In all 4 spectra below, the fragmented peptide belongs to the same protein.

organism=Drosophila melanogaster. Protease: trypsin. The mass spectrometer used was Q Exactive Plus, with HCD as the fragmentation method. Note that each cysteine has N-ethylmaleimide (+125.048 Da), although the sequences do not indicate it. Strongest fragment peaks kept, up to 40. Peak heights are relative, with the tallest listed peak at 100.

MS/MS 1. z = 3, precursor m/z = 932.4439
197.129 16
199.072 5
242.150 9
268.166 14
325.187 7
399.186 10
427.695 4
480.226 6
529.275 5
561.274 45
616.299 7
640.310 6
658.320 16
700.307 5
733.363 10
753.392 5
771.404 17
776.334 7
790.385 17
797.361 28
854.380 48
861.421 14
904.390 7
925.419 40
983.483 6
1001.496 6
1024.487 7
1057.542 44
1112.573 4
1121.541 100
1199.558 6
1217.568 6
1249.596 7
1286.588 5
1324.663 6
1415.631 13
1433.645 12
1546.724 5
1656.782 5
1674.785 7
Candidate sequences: {"IGEWTALTESESELQPVAGPGYTGM[Oxidation]R": 0.99}
Peak labels:
1121.541: y11
854.380: y8
561.274: y11(2+)
1057.542: y11-64
925.419: y9
797.361: y7
790.385: y8-64
771.404: b7
658.320: b6
197.129: internal PV
268.166: internal PVA
861.421: y9-64
1415.631: b13-18
1433.645: b13
399.186: y7(2+)
733.363: y7-64
242.150: internal LQ
325.187: internal QPV
1249.596: y12
616.299: y12-18(2+)
1024.487: y10
1674.785: b15
1001.496: b9
1199.558: b11-18
480.226: y4
1217.568: b11
983.483: b9-18
640.310: b6-18
1546.724: b14
1286.588: b12-18
753.392: b7-18
529.275: y11-64(2+)
700.307: y6
1656.782: b15-18
427.695: y8(2+)

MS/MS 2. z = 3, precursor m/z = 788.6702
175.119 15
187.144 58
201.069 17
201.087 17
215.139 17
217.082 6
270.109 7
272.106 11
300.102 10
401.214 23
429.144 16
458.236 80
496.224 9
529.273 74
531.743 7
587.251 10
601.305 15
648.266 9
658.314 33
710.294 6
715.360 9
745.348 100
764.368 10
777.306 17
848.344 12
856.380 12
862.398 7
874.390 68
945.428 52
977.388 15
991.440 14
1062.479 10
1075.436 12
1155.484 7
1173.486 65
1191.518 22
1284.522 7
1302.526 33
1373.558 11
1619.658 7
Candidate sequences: {"TIKEGADM[Oxidation]EAECAESEAGPER": 0.99}
Peak labels:
745.348: y7
458.236: y4
529.273: y5
874.390: y8
1173.486: y10
187.144: a2
945.428: y9
1302.526: y11
658.314: y6
401.214: y3
1191.518: b11
215.139: b2
201.087: internal EA
429.144: internal AEC
175.119: y1
991.440: b9
1075.436: y19(2+)
856.380: y8-18
272.106: internal CA-28
1373.558: y12
587.251: y10(2+)
1062.479: b10
300.102: internal CA
496.224: b9(2+)
715.360: b7
531.743: b10(2+)
1284.522: y11-18
1619.658: b14
1155.484: y10-18
862.398: b8
710.294: b12(2+)
217.082: internal ES

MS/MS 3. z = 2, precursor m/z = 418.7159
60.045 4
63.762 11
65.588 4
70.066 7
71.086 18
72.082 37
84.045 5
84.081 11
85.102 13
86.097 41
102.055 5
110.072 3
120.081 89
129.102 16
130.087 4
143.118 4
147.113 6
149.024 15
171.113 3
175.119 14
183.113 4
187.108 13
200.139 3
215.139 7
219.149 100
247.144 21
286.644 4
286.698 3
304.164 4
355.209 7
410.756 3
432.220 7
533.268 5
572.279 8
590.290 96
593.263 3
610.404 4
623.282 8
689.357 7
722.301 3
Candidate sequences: {"FVGTGAER": 0.99}
Peak labels:
219.149: a2
590.290: y6
120.081: Imm-F
72.082: Imm-V
247.144: b2
175.119: y1
572.279: y6-18
432.220: y4
689.357: y7
84.045: Imm-E-18
102.055: Imm-E
533.268: b6
304.164: b3
286.644: y6-18(2+)

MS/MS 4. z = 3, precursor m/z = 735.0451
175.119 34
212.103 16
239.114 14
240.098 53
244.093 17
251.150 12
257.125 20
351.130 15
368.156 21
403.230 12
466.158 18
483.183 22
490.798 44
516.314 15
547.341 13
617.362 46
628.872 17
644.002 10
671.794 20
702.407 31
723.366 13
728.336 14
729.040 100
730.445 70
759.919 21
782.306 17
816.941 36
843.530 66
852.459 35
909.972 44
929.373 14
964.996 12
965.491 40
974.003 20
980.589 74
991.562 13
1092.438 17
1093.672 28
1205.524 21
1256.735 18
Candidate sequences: {"QQQDANDFYLHLLTLLDR": 0.99}
Peak labels:
729.040: p-18(3+)
980.589: y8
730.445: y6
843.530: y7
240.098: b2-17
617.362: y5
490.798: y8(2+)
909.972: y15(2+)
965.491: y16-17(2+)
816.941: y13(2+)
852.459: y14(2+)
175.119: y1
702.407: y11(2+)
1093.672: y9
483.183: b4-17
368.156: b3-17
1205.524: b10-18
759.919: y12(2+)
257.125: b2
671.794: b11-18(2+)
974.003: y16(2+)
1256.735: y10
244.093: internal QD
1092.438: b9-18
628.872: y10(2+)
782.306: b7-18
516.314: y4
239.114: b2-18
728.336: b12-18(2+)
929.373: b8-18
547.341: y9(2+)
251.150: internal LH
403.230: y3
964.996: y16-18(2+)

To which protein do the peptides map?
Ubiquitin carboxyl-terminal hydrolase (Usp5, Q9VZU7).

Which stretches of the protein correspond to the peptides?
TIKEGADMEAECAESEAGPER (77-97), IGEWTALTESESELQPVAGPGYTGMR (310-335), FVGTGAER (360-367), QQQDANDFYLHLLTLLDR (432-449).

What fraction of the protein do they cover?
73 of 827 residues (9%).